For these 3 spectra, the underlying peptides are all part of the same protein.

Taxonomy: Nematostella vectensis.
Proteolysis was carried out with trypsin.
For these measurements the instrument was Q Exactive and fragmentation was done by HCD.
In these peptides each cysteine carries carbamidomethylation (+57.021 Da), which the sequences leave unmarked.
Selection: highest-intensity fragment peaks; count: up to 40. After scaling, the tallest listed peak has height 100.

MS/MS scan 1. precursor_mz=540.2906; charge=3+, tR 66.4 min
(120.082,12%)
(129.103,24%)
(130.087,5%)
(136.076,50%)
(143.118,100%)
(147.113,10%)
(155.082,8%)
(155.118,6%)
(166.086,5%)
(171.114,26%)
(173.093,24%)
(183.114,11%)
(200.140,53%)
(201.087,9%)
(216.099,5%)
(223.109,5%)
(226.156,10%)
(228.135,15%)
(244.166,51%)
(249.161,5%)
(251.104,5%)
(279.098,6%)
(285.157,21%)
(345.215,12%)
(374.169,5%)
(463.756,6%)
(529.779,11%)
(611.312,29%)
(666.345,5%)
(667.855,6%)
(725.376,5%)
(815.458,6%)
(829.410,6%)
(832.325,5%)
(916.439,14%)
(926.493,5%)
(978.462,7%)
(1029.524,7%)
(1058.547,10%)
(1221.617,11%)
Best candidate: GLNIYDQNDKLTPK
P(correct): 0.99
What each peak is:
m/z 129.103: y1-H2O
m/z 130.087: y1-NH3
m/z 136.076: immonium Y
m/z 143.118: a2
m/z 147.113: y1
m/z 171.114: b2
m/z 200.140: int. LN-CO
m/z 226.156: y2-H2O
m/z 228.135: int. LN
m/z 244.166: y2
m/z 251.104: int. YD-CO
m/z 279.098: int. YD
m/z 285.157: b3
m/z 345.215: y3
m/z 463.756: y8-NH3^2+
m/z 529.779: y9^2+
m/z 611.312: y10^2+
m/z 667.855: y11^2+
m/z 815.458: y7
m/z 926.493: y8-NH3
m/z 1058.547: y9
m/z 1221.617: y10

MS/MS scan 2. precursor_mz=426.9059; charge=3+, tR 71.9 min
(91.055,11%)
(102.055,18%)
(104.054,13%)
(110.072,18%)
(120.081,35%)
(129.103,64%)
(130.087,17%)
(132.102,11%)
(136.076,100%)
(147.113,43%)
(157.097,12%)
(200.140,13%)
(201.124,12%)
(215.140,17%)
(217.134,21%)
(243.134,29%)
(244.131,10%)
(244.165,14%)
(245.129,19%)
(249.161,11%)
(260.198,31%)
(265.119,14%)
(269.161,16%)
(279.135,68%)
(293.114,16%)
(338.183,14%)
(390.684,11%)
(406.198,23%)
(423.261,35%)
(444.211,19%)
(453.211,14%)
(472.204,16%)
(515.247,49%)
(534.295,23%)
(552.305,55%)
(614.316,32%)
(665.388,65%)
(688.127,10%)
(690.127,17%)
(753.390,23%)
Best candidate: AKEDAVIEYLK
P(correct): 0.99
What each peak is:
m/z 102.055: immonium E
m/z 129.103: y1-H2O
m/z 130.087: y1-NH3
m/z 136.076: immonium Y
m/z 147.113: y1
m/z 200.140: b2
m/z 215.140: int. IE-CO
m/z 243.134: int. IE
m/z 260.198: y2
m/z 265.119: int. EY-CO
m/z 293.114: int. EY
m/z 406.198: int. IEY
m/z 423.261: y3
m/z 444.211: b4
m/z 515.247: b5
m/z 534.295: y4-H2O
m/z 552.305: y4
m/z 614.316: b6
m/z 665.388: y5

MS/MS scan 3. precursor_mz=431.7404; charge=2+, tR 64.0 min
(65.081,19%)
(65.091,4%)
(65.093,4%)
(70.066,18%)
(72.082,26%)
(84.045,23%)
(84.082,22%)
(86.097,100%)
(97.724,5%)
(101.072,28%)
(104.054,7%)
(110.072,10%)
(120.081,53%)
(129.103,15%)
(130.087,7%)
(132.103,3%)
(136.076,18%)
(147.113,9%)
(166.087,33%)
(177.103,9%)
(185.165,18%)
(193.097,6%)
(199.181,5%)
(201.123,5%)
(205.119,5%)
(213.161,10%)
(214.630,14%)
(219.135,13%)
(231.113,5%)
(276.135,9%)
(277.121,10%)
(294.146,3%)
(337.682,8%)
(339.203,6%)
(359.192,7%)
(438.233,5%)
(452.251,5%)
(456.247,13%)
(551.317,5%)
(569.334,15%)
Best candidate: KETPLQF
P(correct): 0.90
What each peak is:
m/z 70.066: immonium P
m/z 84.045: immonium E-H2O
m/z 84.082: immonium K-NH3
m/z 86.097: immonium L/I
m/z 101.072: immonium Q
m/z 120.081: immonium F
m/z 166.087: y1
m/z 276.135: y2-H2O
m/z 277.121: y2-NH3
m/z 294.146: y2
m/z 339.203: int. PLQ
m/z 359.192: b3
m/z 438.233: b4-H2O
m/z 456.247: b4
m/z 551.317: b5-H2O
m/z 569.334: b5

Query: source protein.
FERM domain-containing protein (NEMVEDRAFT_v1g247943, A7SXF9).

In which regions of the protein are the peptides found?
KETPLQF (76-82), AKEDAVIEYLK (185-195), GLNIYDQNDKLTPK (226-239).

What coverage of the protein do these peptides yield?
Covered residues: 32/581 (6%).